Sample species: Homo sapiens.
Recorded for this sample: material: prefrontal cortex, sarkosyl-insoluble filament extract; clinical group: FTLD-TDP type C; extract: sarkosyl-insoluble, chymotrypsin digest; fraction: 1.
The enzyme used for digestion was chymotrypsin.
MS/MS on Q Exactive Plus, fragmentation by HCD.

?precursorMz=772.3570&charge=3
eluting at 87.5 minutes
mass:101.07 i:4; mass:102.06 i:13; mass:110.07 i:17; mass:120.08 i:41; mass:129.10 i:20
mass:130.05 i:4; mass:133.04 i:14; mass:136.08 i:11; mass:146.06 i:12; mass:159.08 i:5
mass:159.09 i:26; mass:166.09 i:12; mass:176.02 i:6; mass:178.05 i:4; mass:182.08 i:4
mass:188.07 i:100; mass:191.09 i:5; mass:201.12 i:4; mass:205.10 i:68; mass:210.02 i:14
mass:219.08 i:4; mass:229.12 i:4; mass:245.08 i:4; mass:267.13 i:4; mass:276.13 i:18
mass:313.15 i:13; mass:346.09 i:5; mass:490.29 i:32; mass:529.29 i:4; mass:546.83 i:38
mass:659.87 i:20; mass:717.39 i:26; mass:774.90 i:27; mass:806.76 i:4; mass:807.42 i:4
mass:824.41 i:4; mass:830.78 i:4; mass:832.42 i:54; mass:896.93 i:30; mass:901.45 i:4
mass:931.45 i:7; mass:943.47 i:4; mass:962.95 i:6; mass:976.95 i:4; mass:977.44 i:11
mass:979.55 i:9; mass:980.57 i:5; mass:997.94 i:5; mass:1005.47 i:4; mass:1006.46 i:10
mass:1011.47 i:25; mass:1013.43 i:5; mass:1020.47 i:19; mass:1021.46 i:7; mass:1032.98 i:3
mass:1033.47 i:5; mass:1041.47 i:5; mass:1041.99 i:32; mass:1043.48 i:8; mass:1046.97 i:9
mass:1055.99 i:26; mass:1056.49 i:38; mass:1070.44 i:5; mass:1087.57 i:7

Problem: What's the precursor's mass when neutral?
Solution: It is 2314.049 Da, since (m/z − 1.00728) × 3 gives that value.

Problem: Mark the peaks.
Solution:
205.10 y1+ +W
276.13 y2+ +A
490.29 b8++
546.83 b9++ +I
659.87 b11++ +PE
717.39 b12++ +D
774.90 b13++ +D
832.42 b14++ +D
896.93 b15++ +E
976.95 b16++ +C[+57.0215]
1020.47 b17++ +S
1055.99 b18++ +A
120.08 b2-NH3++
1011.47 b17-H2O++
1046.97 b18-H2O++
201.12 int DI-CO
229.12 int DI
245.08 int ED
346.09 int DDD
102.06 imm(E)
133.04 imm(C(cam))
159.09 imm(W)
1056.49 b18++ isotope

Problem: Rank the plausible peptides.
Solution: VRRIPLEDIPEDDDEC[+57.0215]SAW
Confidence in the match: high